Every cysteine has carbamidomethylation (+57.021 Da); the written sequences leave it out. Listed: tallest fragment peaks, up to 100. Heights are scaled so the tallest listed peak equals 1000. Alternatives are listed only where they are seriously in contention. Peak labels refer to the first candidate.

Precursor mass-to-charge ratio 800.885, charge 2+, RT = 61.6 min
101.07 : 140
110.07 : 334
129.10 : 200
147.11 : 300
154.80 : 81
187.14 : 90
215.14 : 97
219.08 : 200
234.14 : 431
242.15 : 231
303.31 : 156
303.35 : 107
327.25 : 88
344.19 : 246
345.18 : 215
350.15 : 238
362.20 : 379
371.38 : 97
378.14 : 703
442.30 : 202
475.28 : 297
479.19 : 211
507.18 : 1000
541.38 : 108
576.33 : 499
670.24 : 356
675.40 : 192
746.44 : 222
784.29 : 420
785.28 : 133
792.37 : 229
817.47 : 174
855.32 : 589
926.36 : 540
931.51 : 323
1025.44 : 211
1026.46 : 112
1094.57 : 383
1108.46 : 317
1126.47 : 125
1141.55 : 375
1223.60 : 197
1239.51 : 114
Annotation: 507.18 -> b4; 378.14 -> b3; 855.32 -> b7; 926.36 -> b8; 576.33 -> y5; 234.14 -> y2; 784.29 -> b6; 1094.57 -> y10; 362.20 -> y3; 670.24 -> b5; 110.07 -> imm(H); 931.51 -> y9; 1108.46 -> b10-H2O; 147.11 -> y1; 475.28 -> y4; 344.19 -> y3-H2O; 350.15 -> a3; 242.15 -> internal IQ; 792.37 -> prec-NH3++; 746.44 -> y7; 345.18 -> y3-NH3; 1025.44 -> b9; 479.19 -> a4; 129.10 -> y1-H2O; 1223.60 -> y11; 675.40 -> y6; 817.47 -> y8; 101.07 -> imm(Q); 1126.47 -> b10; 215.14 -> internal TI; 187.14 -> internal TI-CO
Proposed peptide: (pyro)-QEHEYNAAVTIQSK (0.99)
Molecular formula: C69H105N19O25
Share of listed intensity explained: 85%
Bond coverage: 11 of 13
Observed mass: 1599.755 Da

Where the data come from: Proteins were subjected to digestion with trypsin. Fragmentation was done with HCD.